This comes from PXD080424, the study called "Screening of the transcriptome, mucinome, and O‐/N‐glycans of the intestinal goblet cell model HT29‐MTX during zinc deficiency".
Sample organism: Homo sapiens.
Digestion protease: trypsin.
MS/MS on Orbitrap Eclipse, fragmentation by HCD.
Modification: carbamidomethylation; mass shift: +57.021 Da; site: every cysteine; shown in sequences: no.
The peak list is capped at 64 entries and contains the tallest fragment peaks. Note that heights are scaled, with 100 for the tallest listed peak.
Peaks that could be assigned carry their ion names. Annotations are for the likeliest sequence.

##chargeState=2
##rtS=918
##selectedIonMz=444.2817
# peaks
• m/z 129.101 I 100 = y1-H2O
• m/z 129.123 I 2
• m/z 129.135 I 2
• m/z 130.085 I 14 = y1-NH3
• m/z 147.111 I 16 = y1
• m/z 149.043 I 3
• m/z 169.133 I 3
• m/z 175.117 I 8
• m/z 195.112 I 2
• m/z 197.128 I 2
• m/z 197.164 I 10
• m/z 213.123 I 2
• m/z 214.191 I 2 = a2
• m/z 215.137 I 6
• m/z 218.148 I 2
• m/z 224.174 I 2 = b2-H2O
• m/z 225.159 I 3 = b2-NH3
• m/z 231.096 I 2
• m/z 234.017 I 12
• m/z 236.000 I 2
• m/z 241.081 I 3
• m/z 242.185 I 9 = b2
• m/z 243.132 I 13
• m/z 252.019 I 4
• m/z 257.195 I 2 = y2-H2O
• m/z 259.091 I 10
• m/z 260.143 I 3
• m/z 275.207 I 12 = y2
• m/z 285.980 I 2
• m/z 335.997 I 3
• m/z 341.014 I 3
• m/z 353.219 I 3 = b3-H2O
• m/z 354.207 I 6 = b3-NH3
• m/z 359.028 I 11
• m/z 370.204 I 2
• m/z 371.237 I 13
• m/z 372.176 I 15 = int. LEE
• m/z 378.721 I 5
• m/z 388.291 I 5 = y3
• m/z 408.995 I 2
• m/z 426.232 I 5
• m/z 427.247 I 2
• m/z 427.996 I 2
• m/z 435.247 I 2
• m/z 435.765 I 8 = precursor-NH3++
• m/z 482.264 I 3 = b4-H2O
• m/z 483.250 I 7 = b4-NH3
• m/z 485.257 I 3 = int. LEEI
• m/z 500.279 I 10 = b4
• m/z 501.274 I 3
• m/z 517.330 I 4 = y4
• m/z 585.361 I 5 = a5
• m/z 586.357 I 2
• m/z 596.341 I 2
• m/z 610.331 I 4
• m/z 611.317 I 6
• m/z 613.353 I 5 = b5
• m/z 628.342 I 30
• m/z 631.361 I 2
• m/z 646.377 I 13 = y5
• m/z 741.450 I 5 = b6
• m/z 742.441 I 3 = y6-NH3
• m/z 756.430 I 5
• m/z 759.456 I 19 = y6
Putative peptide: KLEEIKK, 35% or KLEELKK, 30% or KIEELKK, 30%
The I/L forms fit the peaks equally well.